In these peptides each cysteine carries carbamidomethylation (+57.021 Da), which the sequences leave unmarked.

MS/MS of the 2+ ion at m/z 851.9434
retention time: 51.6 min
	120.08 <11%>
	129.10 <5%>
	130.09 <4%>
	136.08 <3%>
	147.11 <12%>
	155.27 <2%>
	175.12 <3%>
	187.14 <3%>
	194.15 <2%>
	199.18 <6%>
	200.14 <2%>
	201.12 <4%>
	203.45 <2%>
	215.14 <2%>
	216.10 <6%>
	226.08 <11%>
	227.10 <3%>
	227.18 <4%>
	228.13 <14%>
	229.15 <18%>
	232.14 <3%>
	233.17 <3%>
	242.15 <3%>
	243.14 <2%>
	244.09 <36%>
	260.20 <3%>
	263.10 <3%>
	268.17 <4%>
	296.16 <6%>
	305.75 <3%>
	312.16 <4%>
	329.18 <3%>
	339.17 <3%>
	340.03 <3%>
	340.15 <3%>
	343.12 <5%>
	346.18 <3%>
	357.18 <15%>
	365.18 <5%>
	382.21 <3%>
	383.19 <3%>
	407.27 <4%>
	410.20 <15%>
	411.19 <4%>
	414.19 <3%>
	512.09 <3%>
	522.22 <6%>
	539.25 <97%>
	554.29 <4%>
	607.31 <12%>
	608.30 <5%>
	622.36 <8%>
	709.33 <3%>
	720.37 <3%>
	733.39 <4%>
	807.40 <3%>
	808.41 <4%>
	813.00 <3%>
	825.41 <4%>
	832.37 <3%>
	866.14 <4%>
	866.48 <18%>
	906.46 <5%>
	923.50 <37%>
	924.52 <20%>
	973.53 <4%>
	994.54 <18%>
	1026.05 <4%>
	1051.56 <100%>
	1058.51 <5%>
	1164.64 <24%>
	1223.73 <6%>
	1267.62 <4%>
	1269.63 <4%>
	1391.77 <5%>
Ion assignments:
m/z 120.08: imm. F
m/z 129.10: y1-H2O
m/z 130.09: y1-NH3
m/z 147.11: y1
m/z 200.14: internal IN-CO
m/z 215.14: internal EI-CO
m/z 216.10: internal SQ
m/z 226.08: internal NE-H2O
m/z 228.13: internal IN
m/z 242.15: internal IGA
m/z 243.14: internal EI
m/z 244.09: internal NE
m/z 260.20: y2
m/z 268.17: a3
m/z 296.16: b3
m/z 339.17: internal INE-H2O
m/z 357.18: internal INE
m/z 382.21: a4
m/z 407.27: y3
m/z 410.20: b4
m/z 522.22: b5-NH3
m/z 539.25: b5
m/z 622.36: y5
m/z 720.37: internal PFSQFI
m/z 866.48: y7
m/z 906.46: y8-NH3
m/z 923.50: y8
m/z 994.54: y9
m/z 1051.56: y10
m/z 1164.64: y11
Likeliest peptide: [Gln->pyro-Glu]-QAINEIGAGPFSQFIK
Conf.: 99%
Chemical formula: C79H119N19O23
Calculated monoisotopic mass: 1701.8726 Da
Precursor mass error: -0.2 ppm
Protein match: Fibronectin type III domain-containing protein 3B (FNDC3B, Q53EP0)
Residues: 936-951
Precursor neutral mass: 1701.872 Da

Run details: Sample: Homo sapiens. Sample details: run type: fraction series; strain: Hep3B; material: cells; health: hepatocellular carcinoma; method: Q Exactive, data-dependent LC-MS/MS; fraction: fraction 15. Spectra were acquired by HCD fragmentation.